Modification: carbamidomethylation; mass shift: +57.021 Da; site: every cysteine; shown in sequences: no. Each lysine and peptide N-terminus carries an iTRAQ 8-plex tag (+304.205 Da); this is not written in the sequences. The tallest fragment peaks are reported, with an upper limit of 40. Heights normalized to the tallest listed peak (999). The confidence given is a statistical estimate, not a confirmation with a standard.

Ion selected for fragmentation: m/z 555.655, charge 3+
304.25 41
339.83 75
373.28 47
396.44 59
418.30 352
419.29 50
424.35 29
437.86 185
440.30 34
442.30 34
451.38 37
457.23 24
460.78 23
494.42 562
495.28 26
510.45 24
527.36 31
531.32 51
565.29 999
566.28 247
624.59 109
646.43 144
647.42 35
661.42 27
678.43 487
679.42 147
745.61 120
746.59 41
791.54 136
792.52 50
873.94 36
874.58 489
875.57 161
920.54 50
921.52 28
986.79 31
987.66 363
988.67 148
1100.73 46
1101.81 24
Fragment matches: 565.29 y4+ | 494.42 b6++ | 874.58 b5+ | 678.43 y5+ | 987.66 b6+ | 418.30 y3+ | 566.28 y4+ iso1 | 437.86 b5++ | 875.57 b5+ iso1 | 988.67 b6+ iso1 | 679.42 y5+ iso1 | 646.43 b3+ | 791.54 y6+ | 745.61 b4+ | 624.59 y10++ or b8++ | 339.83 y5++ | 396.44 y6++ | 531.32 b2+ | 920.54 y7+ | 792.52 y6+ iso1 | 419.29 y3+ iso1 | 1100.73 b7+ | 304.25 y2+ | 746.59 b4+ iso1 | 647.42 b3+ iso1 | 921.52 y7+ iso1 | 661.42 y5-NH3+ | 510.45 y8++ | 1101.81 b7+ iso1 | 460.78 y7++
Matches: {"ILDVEIIFNER": "99%"}
PTMs: only the fixed ones; Calculated mass: 1663.9452 Da; Intensity explained: 94%; Bonds covered: 8 of 10; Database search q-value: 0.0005; Observed mass: 1663.943 Da; Residues the ladder does not order: I1-L2, E10-R11

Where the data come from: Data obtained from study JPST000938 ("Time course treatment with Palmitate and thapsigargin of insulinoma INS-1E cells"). Taxonomy: Rattus rattus. Experimental condition: material: INS-1E insulinoma cells; strain: INS-1E. Protein digestion was performed with trypsin. Acquisition details: instrument LTQ Orbitrap Velos, fragmentation CID. Fragment m/z values are accurate only to about 0.5.